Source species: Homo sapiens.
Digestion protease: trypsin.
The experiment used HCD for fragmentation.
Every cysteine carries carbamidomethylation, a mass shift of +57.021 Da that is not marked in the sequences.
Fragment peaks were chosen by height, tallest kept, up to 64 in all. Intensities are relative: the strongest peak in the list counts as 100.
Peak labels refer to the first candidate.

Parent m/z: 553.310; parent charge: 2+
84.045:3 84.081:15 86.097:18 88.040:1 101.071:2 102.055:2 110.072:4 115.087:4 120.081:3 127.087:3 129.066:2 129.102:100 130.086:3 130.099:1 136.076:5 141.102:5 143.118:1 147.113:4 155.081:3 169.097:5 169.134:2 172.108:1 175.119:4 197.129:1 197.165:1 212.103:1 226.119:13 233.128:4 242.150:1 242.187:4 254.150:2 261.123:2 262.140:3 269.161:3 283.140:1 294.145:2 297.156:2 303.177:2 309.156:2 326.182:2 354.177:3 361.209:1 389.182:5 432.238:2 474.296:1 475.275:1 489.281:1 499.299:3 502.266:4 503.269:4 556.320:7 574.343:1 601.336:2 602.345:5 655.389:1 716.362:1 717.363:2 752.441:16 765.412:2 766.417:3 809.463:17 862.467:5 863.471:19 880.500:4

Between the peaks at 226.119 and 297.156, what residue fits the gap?
A difference of 71.037 is observed; it matches alanine (A), residue mass 71.037.

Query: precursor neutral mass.
Using (m/z − 1.00728) × 2, the mass is 1104.605 Da.

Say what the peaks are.
* 175.119 = y1+ +R
* 303.177 = y3+ +GA
* 499.299 = y5+ +PV
* 556.320 = y6+ +G
* 655.389 = y7+ +V
* 752.441 = y8+ +P
* 809.463 = y9+ +G
* 880.500 = y10+ +A
* 489.281 = y11++ +P
* 129.066 = b2+ +AG
* 226.119 = b3+ +P
* 297.156 = b4+ +A
* 354.177 = b5+ +G
* 863.471 = y10-NH3+
* 432.238 = y10-NH3++
* 101.071 = a2+
* 269.161 = a4+
* 326.182 = a5+
* 254.150 = int(GPV)
* 283.140 = int(GPAG)

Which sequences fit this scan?
AGPAGPVGPVGAR
Probability correct: 99%

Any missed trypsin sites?
It has none.

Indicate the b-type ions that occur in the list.
b2, b3, b4 and b5.

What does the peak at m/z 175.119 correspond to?
m/z 175.119 is identified as y1+, representing the last residue (R), charge 1+.

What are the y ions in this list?
y1, y3, y5, y6, y7, y8, y9, y10 and y11.